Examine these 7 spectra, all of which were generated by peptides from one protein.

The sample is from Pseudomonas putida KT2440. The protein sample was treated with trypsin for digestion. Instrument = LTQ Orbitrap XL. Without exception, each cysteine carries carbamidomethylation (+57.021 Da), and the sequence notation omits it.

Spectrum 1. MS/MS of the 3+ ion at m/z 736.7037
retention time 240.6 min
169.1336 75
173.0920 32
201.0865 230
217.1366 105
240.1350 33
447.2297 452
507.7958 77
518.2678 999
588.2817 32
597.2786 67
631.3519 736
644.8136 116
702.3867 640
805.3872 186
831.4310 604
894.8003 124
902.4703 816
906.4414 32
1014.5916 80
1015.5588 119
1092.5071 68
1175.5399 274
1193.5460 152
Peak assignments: 447.23 = y4; 518.27 = y5; 631.35 = y6; 702.39 = y7; 831.43 = y8; 902.47 = y9; 1015.56 = y10; 805.39 = b7; 906.44 = b8; 1092.51 = b10; 1193.55 = b11; 1175.54 = b11-H2O; 217.14 = a2; 173.09 = int. AE-CO; 201.09 = int. AE
Best match: LMGEQFVTGETIAEALANASR
Conf.: 0.99

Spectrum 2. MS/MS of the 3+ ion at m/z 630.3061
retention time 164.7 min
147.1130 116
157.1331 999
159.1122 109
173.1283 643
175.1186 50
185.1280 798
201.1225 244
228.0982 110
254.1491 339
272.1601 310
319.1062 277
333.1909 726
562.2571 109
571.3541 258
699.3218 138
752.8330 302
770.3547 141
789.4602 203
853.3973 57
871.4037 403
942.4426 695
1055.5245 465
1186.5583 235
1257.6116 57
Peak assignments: 147.11 = y1; 333.19 = y2; 562.26 = y4; 699.32 = y5; 770.35 = y6; 871.40 = y7; 942.44 = y8; 1055.52 = y9; 1186.56 = y10; 1257.61 = y11; 752.83 = y13^2+; 185.13 = b2; 272.16 = b3; 853.40 = y7-H2O; 254.15 = b3-H2O; 157.13 = a2; 173.13 = int. SL-CO; 201.12 = int. SL; 319.11 = int. SCA
Best match: LASLSCAMLATAHNDWK
Conf.: 0.99

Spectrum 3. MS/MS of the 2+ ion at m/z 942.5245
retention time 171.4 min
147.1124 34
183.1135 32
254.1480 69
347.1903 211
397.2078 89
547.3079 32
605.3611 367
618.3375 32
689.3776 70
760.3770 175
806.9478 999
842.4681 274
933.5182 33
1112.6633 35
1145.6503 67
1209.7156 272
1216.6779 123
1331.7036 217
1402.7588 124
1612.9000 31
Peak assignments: 147.11 = y1; 347.19 = y3; 547.31 = y5; 618.34 = y6; 689.38 = y7; 1145.65 = y11; 1216.68 = y12; 1331.70 = y13; 1402.76 = y14; 1612.90 = y16; 806.95 = y16^2+; 842.47 = y17^2+; 183.11 = b2-H2O; 254.15 = b3-H2O; 933.52 = precursor-H2O^2+; 397.21 = int. PLAD
Best match: LSAPLADATNKLAASIAEK
Conf.: 0.99

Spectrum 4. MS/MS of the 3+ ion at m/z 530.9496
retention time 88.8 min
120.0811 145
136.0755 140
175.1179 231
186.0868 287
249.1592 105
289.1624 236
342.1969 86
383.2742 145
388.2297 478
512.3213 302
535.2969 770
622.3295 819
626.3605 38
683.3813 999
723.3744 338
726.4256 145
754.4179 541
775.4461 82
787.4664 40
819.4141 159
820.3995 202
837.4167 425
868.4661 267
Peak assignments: 175.12 = y1; 289.16 = y2; 388.23 = y3; 535.30 = y4; 622.33 = y5; 723.37 = y6; 837.42 = y7; 383.27 = b3; 512.32 = b4; 626.36 = b5; 683.38 = b6; 342.20 = b6^2+; 754.42 = b7; 868.47 = b8; 819.41 = y7-H2O; 820.40 = y7-NH3; 726.43 = a7; 186.09 = int. AN; 120.08 = imm F
Best match: RLLENGANTSFVNR
Conf.: 0.99

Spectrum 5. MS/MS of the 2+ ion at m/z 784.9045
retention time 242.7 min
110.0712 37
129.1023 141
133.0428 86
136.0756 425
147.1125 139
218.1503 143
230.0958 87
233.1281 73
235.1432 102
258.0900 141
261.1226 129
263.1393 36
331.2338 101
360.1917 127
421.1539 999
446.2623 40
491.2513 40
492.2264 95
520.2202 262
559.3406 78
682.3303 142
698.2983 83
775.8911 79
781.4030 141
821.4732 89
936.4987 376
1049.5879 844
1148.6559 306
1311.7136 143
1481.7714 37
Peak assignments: 147.11 = y1; 218.15 = y2; 331.23 = y3; 446.26 = y4; 559.34 = y5; 821.47 = y7; 936.50 = y8; 1049.59 = y9; 1148.66 = y10; 1311.71 = y11; 258.09 = b2; 421.15 = b3; 520.22 = b4; 129.10 = y1-H2O; 133.04 = a1; 230.10 = a2; 492.23 = a4; 775.89 = precursor-H2O^2+; 233.13 = int. PY-CO; 235.14 = int. YV-CO; 261.12 = int. PY; 263.14 = int. YV; 360.19 = int. PYV; 491.25 = int. YVID; 136.08 = imm Y
Best match: CPYVIDYVIDLAK
Conf.: 0.99

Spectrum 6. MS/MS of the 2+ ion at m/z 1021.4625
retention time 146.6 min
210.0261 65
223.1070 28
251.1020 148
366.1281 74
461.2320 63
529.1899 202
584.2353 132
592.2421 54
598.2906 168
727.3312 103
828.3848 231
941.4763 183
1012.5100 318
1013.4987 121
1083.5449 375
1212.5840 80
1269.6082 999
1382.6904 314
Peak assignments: 461.23 = y4; 598.29 = y5; 727.33 = y6; 828.38 = y7; 941.48 = y8; 1012.51 = y9; 1083.54 = y10; 1212.58 = y11; 1269.61 = y12; 1382.69 = y13; 251.10 = b2; 529.19 = b4; 223.11 = a2; 366.13 = int. SYD
Best match: YSYDMLGEAALTEHDAQK
Conf.: 0.99

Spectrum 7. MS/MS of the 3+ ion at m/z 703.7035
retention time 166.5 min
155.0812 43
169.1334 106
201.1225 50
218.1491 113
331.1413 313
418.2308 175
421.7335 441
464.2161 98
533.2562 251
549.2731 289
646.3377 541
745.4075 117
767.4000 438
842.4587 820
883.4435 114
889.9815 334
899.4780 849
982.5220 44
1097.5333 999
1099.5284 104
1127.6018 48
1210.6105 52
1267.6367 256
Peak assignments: 218.15 = y2; 418.23 = y4; 533.26 = y5; 646.34 = y6; 745.41 = y7; 842.46 = y8; 421.73 = y8^2+; 899.48 = y9; 1127.60 = y11; 889.98 = y17^2+; 331.14 = b3; 883.44 = b8; 982.52 = b9; 1097.53 = b10; 549.27 = b10^2+; 1210.61 = b11; 1267.64 = b12; 201.12 = y2-NH3; 155.08 = int. GP
Best match: LGCPDRLAVDIGPVIDAEAK
Conf.: 0.99

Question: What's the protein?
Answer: Bifunctional protein PutA (putA, Q88D80).

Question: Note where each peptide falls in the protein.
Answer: LSAPLADATNKLAASIAEK (114-132), LMGEQFVTGETIAEALANASR (252-272), YSYDMLGEAALTEHDAQK (280-297), CPYVIDYVIDLAK (408-420), RLLENGANTSFVNR (554-567), LASLSCAMLATAHNDWK (628-644), LGCPDRLAVDIGPVIDAEAK (944-963).

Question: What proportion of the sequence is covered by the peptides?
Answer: covered=122; length=1317 residues; coverage=9%